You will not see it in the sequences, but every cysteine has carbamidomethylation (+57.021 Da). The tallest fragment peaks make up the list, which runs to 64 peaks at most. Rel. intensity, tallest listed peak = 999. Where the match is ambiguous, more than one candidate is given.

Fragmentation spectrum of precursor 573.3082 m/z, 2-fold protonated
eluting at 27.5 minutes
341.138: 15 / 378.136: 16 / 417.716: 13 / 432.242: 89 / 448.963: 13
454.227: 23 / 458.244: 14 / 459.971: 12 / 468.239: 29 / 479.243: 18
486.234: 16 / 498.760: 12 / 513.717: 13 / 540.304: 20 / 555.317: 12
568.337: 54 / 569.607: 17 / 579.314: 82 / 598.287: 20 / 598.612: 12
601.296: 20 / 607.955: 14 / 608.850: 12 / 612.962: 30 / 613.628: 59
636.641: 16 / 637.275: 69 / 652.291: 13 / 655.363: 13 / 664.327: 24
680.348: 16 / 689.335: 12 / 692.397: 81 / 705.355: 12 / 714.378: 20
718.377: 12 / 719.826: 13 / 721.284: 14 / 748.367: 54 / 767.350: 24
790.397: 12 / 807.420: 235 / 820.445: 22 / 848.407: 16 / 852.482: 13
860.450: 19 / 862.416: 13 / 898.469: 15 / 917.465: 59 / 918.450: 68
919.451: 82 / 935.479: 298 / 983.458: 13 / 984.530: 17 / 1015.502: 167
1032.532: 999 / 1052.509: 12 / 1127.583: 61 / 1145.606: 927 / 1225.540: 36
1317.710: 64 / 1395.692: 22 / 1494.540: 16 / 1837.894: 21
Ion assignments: 432.242 y4 | 454.227 b4 | 468.239 y8(2+) | 579.314 y5 | 601.296 PQDIF internal | 692.397 y6 | 714.378 b6 | 790.397 y7-17 | 807.420 y7 | 898.469 b8 | 917.465 y8-18 | 918.450 y8-17 | 935.479 y8 | 1015.502 y9-17 | 1032.532 y9
Likeliest peptide: LPQDIFPSTK
Match probability: 0.99
Chemical formula: C53H84N12O16
Theoretical neutral mass: 1144.6128 Da
Precursor error: -9.6 ppm
Measured neutral mass: 1144.602 Da

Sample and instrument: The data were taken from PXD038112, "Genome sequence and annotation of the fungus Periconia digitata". Species of origin: Periconia digitata. The sample: strain: Y3 (CNCM I-4278); material: mycelium. Proteins were digested with trypsin. The peptides were measured on timsTOF Pro.